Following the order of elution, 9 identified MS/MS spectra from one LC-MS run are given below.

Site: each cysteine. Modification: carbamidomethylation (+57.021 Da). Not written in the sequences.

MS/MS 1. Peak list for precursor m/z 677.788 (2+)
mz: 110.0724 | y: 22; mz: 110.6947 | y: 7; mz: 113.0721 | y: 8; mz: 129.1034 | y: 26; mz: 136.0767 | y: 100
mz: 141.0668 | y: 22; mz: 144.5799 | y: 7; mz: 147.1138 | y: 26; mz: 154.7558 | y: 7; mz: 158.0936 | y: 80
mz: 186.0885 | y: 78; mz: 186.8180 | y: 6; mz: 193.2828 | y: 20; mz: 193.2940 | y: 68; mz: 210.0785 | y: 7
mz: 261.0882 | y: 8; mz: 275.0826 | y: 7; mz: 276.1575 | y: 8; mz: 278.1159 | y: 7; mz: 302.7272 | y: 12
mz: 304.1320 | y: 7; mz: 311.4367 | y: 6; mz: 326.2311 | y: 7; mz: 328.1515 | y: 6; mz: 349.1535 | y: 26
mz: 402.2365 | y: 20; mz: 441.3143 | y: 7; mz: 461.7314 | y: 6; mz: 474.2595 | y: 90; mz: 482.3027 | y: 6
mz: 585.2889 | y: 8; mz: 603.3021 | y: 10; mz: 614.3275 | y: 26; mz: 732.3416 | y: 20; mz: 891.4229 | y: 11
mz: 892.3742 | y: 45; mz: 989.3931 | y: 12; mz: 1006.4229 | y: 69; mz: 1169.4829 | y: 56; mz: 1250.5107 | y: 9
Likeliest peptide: NAYNCEEPTEK
Conf.: 99%
Calculated mass: 1353.5507 Da; Intensity explained: 69%; Backbone bonds with an ion: 8 of 10; Source protein: Peroxiredoxin-6 (PRDX6, P30041); Species: Homo sapiens
Peak annotations:
* 129.1034 = y(1)-H2O
* 136.0767 = imm(Y)
* 147.1138 = y(1)
* 158.0936 = a(2)
* 186.0885 = b(2)
* 275.0826 = NC internal
* 276.1575 = y(2)
* 278.1159 = YN internal
* 328.1515 = EPT internal
* 349.1535 = b(3)
* 474.2595 = y(4)
* 585.2889 = y(5)-H2O
* 603.3021 = y(5)
* 732.3416 = y(6)
* 892.3742 = y(7)
* 989.3931 = y(8)-NH3
* 1006.4229 = y(8)
* 1169.4829 = y(9)

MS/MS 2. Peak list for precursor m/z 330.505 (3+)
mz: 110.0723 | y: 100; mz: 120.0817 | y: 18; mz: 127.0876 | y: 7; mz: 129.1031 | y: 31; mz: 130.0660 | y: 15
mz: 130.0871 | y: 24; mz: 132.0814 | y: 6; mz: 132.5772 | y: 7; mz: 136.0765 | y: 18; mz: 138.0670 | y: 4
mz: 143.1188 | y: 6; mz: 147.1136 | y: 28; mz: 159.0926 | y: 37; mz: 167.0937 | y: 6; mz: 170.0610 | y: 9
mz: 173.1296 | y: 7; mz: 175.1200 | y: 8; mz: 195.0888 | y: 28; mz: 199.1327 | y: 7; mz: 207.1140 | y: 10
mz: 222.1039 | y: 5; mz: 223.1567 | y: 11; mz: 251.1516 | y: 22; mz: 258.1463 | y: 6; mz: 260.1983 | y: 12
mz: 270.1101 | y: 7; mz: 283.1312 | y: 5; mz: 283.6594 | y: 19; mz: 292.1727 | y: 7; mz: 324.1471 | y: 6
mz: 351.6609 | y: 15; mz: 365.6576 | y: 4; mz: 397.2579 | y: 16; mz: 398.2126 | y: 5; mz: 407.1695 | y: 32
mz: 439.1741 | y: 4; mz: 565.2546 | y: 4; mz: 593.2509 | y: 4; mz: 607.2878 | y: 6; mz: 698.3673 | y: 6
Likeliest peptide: HGPDWHLK
Conf.: 99%
Calculated mass: 988.4879 Da; Intensity explained: 74%; Backbone bonds with an ion: 6 of 7; Source protein: Neuroblast differentiation-associated protein AHNAK (AHNAK, Q09666); Species: Homo sapiens
Peak annotations:
* 110.0723 = imm(H)
* 129.1031 = y(1)-H2O
* 130.0871 = y(1)-NH3
* 147.1136 = y(1)
* 159.0926 = imm(W)
* 167.0937 = a(2)
* 195.0888 = b(2)
* 199.1327 = y(3)²⁺
* 223.1567 = HL-CO internal
* 251.1516 = HL internal
* 260.1983 = y(2)
* 270.1101 = GPD internal
* 283.6594 = y(4)-NH3²⁺
* 292.1727 = y(4)²⁺
* 324.1471 = WH internal
* 365.6576 = b(6)²⁺
* 397.2579 = y(3)
* 398.2126 = y(6)²⁺
* 407.1695 = b(4)
* 439.1741 = DWH internal
* 565.2546 = a(5)
* 593.2509 = b(5)
* 698.3673 = y(5)

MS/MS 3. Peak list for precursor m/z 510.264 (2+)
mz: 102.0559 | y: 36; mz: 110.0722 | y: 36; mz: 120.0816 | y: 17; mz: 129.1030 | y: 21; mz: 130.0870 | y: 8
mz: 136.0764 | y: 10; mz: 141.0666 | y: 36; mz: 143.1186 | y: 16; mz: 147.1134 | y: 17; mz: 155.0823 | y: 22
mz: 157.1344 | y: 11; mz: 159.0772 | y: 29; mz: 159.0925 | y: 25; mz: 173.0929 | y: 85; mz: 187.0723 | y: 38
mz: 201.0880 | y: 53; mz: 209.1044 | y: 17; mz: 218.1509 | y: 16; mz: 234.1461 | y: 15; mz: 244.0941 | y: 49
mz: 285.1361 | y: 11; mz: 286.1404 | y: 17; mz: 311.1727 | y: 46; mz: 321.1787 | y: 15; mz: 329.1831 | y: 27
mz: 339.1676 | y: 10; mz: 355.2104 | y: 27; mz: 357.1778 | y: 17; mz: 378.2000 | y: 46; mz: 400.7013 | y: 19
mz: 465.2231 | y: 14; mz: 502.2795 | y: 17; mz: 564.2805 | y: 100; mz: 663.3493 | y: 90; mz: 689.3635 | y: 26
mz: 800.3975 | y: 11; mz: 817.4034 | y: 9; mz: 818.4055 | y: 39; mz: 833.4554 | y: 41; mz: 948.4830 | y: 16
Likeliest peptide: ADGLVWGSSK
Conf.: 99%
Calculated mass: 1018.5084 Da; Intensity explained: 50%; Backbone bonds with an ion: 9 of 9; Source protein: Elongation factor 1-beta (EEF1B2, P24534); Species: Homo sapiens
Peak annotations:
* 129.1030 = y(1)-H2O
* 130.0870 = y(1)-NH3
* 147.1134 = y(1)
* 159.0772 = a(2)
* 159.0925 = imm(W)
* 187.0723 = b(2)
* 234.1461 = y(2)
* 244.0941 = b(3)
* 286.1404 = DGL internal
* 321.1787 = y(3)
* 329.1831 = a(4)
* 339.1676 = b(4)-H2O
* 357.1778 = b(4)
* 378.2000 = y(4)
* 564.2805 = y(5)
* 663.3493 = y(6)
* 833.4554 = y(8)
* 948.4830 = y(9)

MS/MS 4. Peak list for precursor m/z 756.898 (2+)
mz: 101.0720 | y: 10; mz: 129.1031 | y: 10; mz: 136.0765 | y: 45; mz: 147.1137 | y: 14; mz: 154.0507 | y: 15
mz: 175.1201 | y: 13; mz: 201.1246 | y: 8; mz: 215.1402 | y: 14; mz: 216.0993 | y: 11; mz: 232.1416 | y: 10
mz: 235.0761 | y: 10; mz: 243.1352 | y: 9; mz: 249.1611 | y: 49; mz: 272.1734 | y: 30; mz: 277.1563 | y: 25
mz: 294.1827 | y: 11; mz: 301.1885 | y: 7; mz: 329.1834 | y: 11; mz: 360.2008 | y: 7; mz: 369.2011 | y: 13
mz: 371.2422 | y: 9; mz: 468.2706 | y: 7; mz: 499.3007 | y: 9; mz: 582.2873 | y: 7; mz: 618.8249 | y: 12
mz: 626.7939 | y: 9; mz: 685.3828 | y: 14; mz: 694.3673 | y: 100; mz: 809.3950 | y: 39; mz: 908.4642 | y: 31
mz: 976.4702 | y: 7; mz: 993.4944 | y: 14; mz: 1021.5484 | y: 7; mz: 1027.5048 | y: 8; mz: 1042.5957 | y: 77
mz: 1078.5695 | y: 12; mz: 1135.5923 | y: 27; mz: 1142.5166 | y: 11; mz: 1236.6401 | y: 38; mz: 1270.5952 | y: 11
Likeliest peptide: YLTGGLVDPEVHGR
Conf.: 99%
Calculated mass: 1511.7732 Da; Intensity explained: 60%; Backbone bonds with an ion: 11 of 13; Source protein: Desmoplakin (DSP, P15924); Species: Homo sapiens
Peak annotations:
* 136.0765 = imm(Y)
* 175.1201 = y(1)
* 215.1402 = LT internal
* 216.0993 = TGG internal
* 232.1416 = y(2)
* 249.1611 = a(2)
* 277.1563 = b(2)
* 329.1834 = LTGG internal
* 369.2011 = y(3)
* 468.2706 = y(4)
* 618.8249 = y(12)²⁺
* 694.3673 = y(6)
* 809.3950 = y(7)
* 908.4642 = y(8)
* 1021.5484 = y(9)
* 1078.5695 = y(10)
* 1135.5923 = y(11)
* 1236.6401 = y(12)

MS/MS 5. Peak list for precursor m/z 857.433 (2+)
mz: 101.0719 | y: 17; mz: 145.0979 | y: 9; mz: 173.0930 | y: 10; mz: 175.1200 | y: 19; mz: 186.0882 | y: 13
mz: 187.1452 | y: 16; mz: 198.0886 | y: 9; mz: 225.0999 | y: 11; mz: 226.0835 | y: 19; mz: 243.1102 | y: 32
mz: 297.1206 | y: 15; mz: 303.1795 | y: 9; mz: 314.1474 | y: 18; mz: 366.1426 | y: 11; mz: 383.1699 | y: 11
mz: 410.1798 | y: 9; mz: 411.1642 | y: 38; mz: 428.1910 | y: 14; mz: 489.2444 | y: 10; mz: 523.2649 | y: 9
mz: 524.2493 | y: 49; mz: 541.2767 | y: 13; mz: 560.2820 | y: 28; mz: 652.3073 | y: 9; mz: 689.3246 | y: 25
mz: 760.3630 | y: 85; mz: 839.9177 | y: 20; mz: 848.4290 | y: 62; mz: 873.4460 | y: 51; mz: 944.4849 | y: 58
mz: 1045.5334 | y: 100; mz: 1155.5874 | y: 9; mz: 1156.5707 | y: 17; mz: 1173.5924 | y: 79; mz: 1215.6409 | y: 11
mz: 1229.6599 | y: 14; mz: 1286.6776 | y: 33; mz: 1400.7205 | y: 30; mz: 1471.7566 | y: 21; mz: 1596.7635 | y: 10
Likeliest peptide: QNANLQTAIAEAEQRG
Conf.: 99%
Calculated mass: 1712.8442 Da; Intensity explained: 87%; Backbone bonds with an ion: 11 of 15; Source protein: Keratin, type II cytoskeletal 2 oral (KRT76, Q01546); Species: Homo sapiens
Peak annotations:
* 101.0719 = a(1)
* 145.0979 = TA-CO internal
* 173.0930 = TA internal
* 186.0882 = NA internal
* 225.0999 = b(2)-H2O
* 226.0835 = b(2)-NH3
* 243.1102 = b(2)
* 297.1206 = b(3)-NH3
* 314.1474 = b(3)
* 410.1798 = b(4)-H2O
* 411.1642 = b(4)-NH3
* 428.1910 = b(4)
* 489.2444 = y(4)
* 523.2649 = y(10)²⁺
* 524.2493 = b(5)-NH3
* 541.2767 = b(5)
* 560.2820 = y(5)
* 652.3073 = b(6)-NH3
* 689.3246 = y(6)
* 760.3630 = y(7)
* 848.4290 = p-H2O²⁺
* 873.4460 = y(8)
* 944.4849 = y(9)
* 1045.5334 = y(10)
* 1155.5874 = y(11)-H2O
* 1156.5707 = y(11)-NH3
* 1173.5924 = y(11)
* 1286.6776 = y(12)
* 1400.7205 = y(13)
* 1471.7566 = y(14)

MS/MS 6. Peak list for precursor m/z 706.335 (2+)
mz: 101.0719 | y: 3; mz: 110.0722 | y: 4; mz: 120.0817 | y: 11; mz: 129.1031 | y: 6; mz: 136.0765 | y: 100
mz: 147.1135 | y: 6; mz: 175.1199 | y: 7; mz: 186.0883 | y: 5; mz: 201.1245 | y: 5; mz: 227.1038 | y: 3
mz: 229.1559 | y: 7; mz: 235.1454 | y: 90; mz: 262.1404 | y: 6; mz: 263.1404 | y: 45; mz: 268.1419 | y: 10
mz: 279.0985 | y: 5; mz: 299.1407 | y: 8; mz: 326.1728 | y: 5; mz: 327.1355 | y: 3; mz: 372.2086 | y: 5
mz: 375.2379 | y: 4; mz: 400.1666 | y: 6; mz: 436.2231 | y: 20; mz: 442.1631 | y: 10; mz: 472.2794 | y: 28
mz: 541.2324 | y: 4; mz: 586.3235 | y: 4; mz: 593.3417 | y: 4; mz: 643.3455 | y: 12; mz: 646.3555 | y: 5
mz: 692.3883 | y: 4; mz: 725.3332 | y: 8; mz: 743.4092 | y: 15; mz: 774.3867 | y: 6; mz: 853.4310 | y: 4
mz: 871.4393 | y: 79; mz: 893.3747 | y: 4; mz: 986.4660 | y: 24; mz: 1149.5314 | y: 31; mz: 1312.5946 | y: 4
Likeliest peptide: VYYDPMGNPLDK
Conf.: 99%
Calculated mass: 1410.6490 Da; Intensity explained: 83%; Backbone bonds with an ion: 10 of 11; Source protein: Protein-glutamine gamma-glutamyltransferase E (TGM3, Q08188); Species: Homo sapiens
Peak annotations:
* 129.1031 = y(1)-H2O
* 136.0765 = imm(Y)
* 147.1135 = y(1)
* 235.1454 = a(2)
* 262.1404 = y(2)
* 263.1404 = b(2)
* 279.0985 = YD internal
* 299.1407 = YY-CO internal
* 326.1728 = PLD internal
* 327.1355 = YY internal
* 400.1666 = PMGN internal
* 436.2231 = y(8)²⁺
* 442.1631 = YYD internal
* 472.2794 = y(4)
* 541.2324 = b(4)
* 586.3235 = y(5)
* 643.3455 = y(6)
* 774.3867 = y(7)
* 853.4310 = y(8)-H2O
* 871.4393 = y(8)
* 986.4660 = y(9)
* 1149.5314 = y(10)
* 1312.5946 = y(11)

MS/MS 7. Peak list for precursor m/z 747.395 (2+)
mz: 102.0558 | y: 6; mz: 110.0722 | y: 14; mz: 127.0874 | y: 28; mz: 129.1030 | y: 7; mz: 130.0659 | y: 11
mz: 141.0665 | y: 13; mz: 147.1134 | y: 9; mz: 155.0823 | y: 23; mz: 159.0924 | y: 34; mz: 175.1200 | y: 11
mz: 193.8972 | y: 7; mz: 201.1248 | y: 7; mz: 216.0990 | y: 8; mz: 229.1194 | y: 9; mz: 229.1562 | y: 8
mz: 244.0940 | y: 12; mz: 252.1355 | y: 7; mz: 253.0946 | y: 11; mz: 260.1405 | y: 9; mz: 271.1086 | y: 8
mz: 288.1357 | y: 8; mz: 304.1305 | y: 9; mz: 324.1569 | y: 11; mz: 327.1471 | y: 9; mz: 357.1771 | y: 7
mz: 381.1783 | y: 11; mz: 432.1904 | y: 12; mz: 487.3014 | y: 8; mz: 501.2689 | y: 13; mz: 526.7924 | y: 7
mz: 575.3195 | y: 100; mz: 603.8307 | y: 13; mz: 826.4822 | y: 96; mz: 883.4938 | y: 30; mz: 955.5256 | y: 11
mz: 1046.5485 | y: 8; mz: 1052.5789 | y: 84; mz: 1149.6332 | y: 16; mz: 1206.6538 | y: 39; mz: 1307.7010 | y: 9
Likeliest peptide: WTGPPEPIEAAVAR
Conf.: 99%
Calculated mass: 1492.7674 Da; Intensity explained: 73%; Backbone bonds with an ion: 8 of 13; Source protein: Lactotransferrin (LTF, P02788); Species: Homo sapiens
Peak annotations:
* 102.0558 = imm(E)
* 127.0874 = GP-CO internal
* 155.0823 = GP internal
* 159.0924 = imm(W)
* 175.1200 = y(1)
* 252.1355 = GPP internal
* 260.1405 = a(2)
* 288.1357 = b(2)
* 324.1569 = PPE internal
* 327.1471 = b(3)-H2O
* 381.1783 = GPPE internal
* 487.3014 = y(5)
* 526.7924 = y(10)²⁺
* 575.3195 = y(11)²⁺
* 603.8307 = y(12)²⁺
* 826.4822 = y(8)
* 955.5256 = y(9)
* 1052.5789 = y(10)
* 1149.6332 = y(11)
* 1206.6538 = y(12)
* 1307.7010 = y(13)

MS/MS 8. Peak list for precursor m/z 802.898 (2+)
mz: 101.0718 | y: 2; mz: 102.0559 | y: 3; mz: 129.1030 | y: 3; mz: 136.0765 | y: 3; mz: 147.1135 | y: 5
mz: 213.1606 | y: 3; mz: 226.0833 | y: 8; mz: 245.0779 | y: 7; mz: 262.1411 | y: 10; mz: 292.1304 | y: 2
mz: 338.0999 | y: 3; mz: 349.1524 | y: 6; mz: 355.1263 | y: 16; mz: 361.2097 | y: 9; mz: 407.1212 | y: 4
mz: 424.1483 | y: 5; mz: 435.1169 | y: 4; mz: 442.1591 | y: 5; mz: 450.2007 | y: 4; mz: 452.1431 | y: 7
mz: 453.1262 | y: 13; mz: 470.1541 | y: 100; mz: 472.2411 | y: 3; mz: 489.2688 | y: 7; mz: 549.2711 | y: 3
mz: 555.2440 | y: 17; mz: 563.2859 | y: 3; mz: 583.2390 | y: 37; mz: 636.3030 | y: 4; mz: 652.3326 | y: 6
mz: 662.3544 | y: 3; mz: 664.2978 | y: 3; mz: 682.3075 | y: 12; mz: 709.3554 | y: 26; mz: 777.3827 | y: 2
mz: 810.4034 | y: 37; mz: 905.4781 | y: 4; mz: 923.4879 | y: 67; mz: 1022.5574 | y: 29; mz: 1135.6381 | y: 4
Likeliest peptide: [Gln->pyro-Glu]-QNEDLVLTGYQVDK
Conf.: 99%
Calculated mass: 1603.7730 Da; Intensity explained: 95%; Backbone bonds with an ion: 12 of 13; Source protein: Cystatin-A (CSTA, P01040); Species: Homo sapiens
Peak annotations:
* 101.0718 = imm(Q)
* 102.0559 = imm(E)
* 129.1030 = y(1)-H2O
* 136.0765 = imm(Y)
* 147.1135 = y(1)
* 213.1606 = LV internal
* 226.0833 = b(2)
* 245.0779 = ED internal
* 262.1411 = y(2)
* 292.1304 = YQ internal
* 338.0999 = b(3)-NH3
* 349.1524 = GYQ internal
* 355.1263 = b(3)
* 361.2097 = y(3)
* 442.1591 = a(4)
* 450.2007 = TGYQ internal
* 452.1431 = b(4)-H2O
* 453.1262 = b(4)-NH3
* 470.1541 = b(4)
* 472.2411 = y(4)-NH3
* 489.2688 = y(4)
* 555.2440 = a(5)
* 583.2390 = b(5)
* 652.3326 = y(5)
* 664.2978 = b(6)-H2O
* 682.3075 = b(6)
* 709.3554 = y(6)
* 777.3827 = b(7)-H2O
* 810.4034 = y(7)
* 905.4781 = y(8)-H2O
* 923.4879 = y(8)
* 1022.5574 = y(9)
* 1135.6381 = y(10)

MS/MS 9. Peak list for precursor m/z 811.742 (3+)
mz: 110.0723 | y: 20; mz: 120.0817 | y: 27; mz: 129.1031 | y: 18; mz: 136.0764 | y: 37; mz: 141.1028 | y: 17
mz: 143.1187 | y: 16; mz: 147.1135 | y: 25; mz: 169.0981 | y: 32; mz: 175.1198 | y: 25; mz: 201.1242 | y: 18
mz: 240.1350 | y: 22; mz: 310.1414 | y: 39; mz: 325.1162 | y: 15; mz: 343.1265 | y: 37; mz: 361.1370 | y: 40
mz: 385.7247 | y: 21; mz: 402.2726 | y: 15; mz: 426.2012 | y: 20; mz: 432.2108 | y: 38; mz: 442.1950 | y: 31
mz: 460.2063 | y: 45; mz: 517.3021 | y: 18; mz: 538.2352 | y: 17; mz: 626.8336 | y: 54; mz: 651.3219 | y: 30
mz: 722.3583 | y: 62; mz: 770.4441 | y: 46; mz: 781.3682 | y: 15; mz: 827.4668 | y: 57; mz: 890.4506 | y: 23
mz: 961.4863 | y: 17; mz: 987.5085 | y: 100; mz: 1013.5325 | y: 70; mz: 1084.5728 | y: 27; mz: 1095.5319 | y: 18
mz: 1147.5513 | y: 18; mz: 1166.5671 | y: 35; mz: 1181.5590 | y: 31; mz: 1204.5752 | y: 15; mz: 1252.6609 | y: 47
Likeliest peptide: SGSEVPPDPMLAPAAGEGPGVDLAAK
Conf.: 90%
Calculated mass: 2432.1893 Da; Intensity explained: 74%; Backbone bonds with an ion: 11 of 25; Source protein: Nicotinate phosphoribosyltransferase (NAPRT, Q6XQN6); Species: Homo sapiens
Peak annotations:
* 129.1031 = y(1)-H2O
* 141.1028 = AP-CO internal
* 147.1135 = y(1)
* 169.0981 = AP internal
* 201.1242 = y(2)-NH3
* 240.1350 = APA internal
* 310.1414 = PPD internal
* 343.1265 = b(4)-H2O
* 361.1370 = b(4)
* 385.7247 = y(8)²⁺
* 402.2726 = y(4)
* 426.2012 = PAAGE internal
* 432.2108 = a(5)
* 442.1950 = b(5)-H2O
* 460.2063 = b(5)
* 517.3021 = y(5)
* 538.2352 = PPDPM internal
* 626.8336 = y(14)²⁺
* 651.3219 = PPDPML internal
* 770.4441 = y(8)
* 827.4668 = y(9)
* 890.4506 = y(19)²⁺
* 987.5085 = y(21)²⁺
* 1013.5325 = y(11)
* 1084.5728 = y(12)
* 1181.5590 = b(12)
* 1252.6609 = y(14)

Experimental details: Species of origin: Homo sapiens. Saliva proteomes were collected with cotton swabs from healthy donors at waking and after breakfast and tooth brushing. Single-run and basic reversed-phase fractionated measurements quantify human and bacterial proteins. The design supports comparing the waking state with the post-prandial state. Sample details: material: saliva; clinical group: healthy; fraction: 3. Which fragmentation method? HCD.